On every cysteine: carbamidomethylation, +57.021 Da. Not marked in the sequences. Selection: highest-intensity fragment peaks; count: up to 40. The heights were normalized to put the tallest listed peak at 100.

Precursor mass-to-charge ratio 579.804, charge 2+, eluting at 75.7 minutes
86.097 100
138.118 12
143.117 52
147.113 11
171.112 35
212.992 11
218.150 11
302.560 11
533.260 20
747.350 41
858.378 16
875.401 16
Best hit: GLLQDVADEAK
Est. probability: 99%
PTMs: none
Theoretical neutral mass: 1157.5928 Da
Explained intensity: 90%
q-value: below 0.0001
Order not shown by the fragments: G1-L2, D5-V6, A7-E9
Identified fragments:
86.097	Imm-L/I
143.117	a2
747.350	y7
171.112	b2
533.260	y5
875.401	y8
858.378	y8-NH3
218.150	y2
147.113	y1

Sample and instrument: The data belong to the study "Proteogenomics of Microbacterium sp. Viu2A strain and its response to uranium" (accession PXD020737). The sample derives from Microbacterium sp. The digestion used trypsin. The experiment used Q Exactive HF as its mass spectrometer.